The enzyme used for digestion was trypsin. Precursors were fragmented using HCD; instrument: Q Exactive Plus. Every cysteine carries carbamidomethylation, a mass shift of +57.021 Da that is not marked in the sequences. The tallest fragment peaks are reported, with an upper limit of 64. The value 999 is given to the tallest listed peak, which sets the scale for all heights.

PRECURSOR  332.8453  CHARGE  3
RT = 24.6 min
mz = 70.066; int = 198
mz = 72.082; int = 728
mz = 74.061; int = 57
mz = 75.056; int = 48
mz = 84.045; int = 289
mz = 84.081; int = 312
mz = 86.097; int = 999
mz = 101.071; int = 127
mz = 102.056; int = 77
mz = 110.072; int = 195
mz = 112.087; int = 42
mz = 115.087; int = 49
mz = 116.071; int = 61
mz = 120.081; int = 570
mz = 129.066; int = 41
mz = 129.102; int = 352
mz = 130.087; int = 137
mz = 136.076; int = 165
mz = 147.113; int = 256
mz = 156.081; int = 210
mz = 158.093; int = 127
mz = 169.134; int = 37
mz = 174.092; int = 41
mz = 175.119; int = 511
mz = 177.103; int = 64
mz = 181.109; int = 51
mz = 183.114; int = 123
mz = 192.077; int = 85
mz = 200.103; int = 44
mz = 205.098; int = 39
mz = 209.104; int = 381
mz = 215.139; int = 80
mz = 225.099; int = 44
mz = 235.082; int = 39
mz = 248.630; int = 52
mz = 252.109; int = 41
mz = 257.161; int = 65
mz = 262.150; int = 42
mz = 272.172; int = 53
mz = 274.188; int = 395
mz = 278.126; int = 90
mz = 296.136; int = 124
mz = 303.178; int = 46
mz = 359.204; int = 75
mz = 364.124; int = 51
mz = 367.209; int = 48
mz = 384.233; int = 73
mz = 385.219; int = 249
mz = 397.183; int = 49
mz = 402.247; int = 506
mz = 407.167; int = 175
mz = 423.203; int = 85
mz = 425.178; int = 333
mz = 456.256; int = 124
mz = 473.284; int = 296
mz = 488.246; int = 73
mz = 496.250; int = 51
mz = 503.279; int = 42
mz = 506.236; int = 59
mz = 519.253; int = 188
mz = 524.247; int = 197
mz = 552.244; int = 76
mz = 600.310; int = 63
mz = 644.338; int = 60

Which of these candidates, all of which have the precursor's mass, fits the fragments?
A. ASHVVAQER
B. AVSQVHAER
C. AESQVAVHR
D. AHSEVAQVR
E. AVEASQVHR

Which one? D, AHSEVAQVR.

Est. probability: 99%
Labelled peaks:
m/z 72.082: imm. V
m/z 84.045: imm. E-18
m/z 101.071: imm. Q
m/z 102.056: imm. E
m/z 110.072: imm. H
m/z 112.087: imm. R-17
m/z 158.093: y1-17
m/z 175.119: y1
m/z 181.109: a2
m/z 200.103: internal AQ
m/z 209.104: b2
m/z 225.099: internal HS
m/z 257.161: y2-17
m/z 274.188: y2
m/z 278.126: b3-18
m/z 296.136: b3
m/z 384.233: y3-18
m/z 385.219: y3-17
m/z 397.183: a4
m/z 402.247: y3
m/z 407.167: b4-18
m/z 425.178: b4
m/z 456.256: y4-17
m/z 473.284: y4
m/z 496.250: a5
m/z 506.236: b5-18
m/z 524.247: b5